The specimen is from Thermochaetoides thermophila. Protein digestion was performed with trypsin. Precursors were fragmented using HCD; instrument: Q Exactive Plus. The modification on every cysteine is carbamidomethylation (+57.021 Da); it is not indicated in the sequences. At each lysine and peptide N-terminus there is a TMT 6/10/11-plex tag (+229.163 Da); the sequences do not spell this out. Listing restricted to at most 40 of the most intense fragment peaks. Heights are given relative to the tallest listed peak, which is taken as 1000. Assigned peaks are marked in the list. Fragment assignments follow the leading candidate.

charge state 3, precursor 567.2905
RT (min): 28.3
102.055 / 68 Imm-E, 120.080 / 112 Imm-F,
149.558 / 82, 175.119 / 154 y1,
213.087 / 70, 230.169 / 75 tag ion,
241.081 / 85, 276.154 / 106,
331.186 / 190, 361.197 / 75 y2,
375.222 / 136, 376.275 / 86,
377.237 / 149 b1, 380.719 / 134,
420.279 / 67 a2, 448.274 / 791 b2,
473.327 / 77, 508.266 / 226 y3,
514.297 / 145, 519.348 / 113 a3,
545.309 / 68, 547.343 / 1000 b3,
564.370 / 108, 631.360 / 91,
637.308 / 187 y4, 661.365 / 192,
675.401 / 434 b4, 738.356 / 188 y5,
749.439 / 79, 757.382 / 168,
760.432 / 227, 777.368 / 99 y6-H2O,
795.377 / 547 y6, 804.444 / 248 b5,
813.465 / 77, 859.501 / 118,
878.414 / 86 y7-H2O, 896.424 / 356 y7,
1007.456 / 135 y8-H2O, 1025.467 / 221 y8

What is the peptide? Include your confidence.
1. FAVQETGTEFWR [confident, 99%]